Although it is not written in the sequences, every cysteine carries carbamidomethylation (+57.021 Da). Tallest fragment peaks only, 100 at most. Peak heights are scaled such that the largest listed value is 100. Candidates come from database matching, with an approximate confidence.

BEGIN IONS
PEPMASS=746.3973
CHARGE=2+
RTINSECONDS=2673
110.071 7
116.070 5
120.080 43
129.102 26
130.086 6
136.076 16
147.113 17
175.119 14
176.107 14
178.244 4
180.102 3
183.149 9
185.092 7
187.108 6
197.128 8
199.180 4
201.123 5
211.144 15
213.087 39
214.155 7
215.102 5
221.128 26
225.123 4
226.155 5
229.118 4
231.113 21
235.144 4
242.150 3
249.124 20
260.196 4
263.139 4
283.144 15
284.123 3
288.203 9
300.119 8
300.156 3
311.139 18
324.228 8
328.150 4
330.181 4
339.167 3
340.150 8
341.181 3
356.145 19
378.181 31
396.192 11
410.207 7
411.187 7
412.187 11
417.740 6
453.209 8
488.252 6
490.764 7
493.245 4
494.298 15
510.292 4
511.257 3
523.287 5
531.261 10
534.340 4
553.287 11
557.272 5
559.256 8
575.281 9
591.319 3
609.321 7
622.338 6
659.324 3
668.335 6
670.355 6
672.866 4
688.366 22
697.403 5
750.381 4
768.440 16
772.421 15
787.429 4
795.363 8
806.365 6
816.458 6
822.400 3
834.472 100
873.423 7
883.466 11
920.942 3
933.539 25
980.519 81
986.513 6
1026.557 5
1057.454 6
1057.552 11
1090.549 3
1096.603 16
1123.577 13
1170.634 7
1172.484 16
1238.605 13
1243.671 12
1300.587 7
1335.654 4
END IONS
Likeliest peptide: FTFYVPKDFSIK
Probability correct: 0.99
Modified residues: none
Elemental formula: C75H106N14O18
Calculated monoisotopic mass: 1490.7810 Da
Precursor mass error: -0.6 ppm
Intensity explained: 46%
Bonds covered: 9 of 11
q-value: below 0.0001
Residues whose order the peaks leave open: P6-K7, F9-S10
Fragment ions: 147.113 [y1] | 260.196 [y2] | 494.298 [y4] | 609.321 [y5] | 834.472 [y7] | 417.740 [y7^2+] | 933.539 [y8] | 1096.603 [y9] | 1243.671 [y10] | 622.338 [y10^2+] | 672.866 [y11^2+] | 249.124 [b2] | 396.192 [b3] | 559.256 [b4] | 883.466 [b7] | 129.102 [y1-H2O] | 130.086 [y1-NH3] | 591.319 [y5-H2O] | 816.458 [y7-H2O] | 231.113 [b2-H2O] | 378.181 [b3-H2O] | 221.128 [a2] | 531.261 [a4] | 341.181 [int PKD] | 410.207 [int FYV] | 412.187 [int TFY] | 488.252 [int PKDF] | 511.257 [int TFYV] | 575.281 [int PKDFS] | 688.366 [int PKDFSI] | 120.080 [imm F] | 136.076 [imm Y]
Further peaks fit a co-eluting peptide: QLDALSPDVKDFDNLDYDR (3+, m/z 747.02): 175.119 [y1] | 242.150 [b2] | 453.209 [y3] | 795.363 [y6] | 1057.454 [y8] | 1172.484 [y9] | 1300.587 [y10]

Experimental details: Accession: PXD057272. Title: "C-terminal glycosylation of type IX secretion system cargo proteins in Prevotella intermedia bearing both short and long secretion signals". Organism of origin: Prevotella intermedia ATCC 25611 = DSM 20706. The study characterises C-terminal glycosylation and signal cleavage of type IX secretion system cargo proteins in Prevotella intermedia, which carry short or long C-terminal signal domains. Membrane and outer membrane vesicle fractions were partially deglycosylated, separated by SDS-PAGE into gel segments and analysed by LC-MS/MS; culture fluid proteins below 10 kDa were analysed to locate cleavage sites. The sample: strain: ATCC 25611; medium: brain-heart infusion and tryptic soy broth with hemin, vitamin K and cysteine; time: 24 h growth. Enzyme used for proteolysis: trypsin. For these measurements the instrument was Orbitrap Fusion Lumos.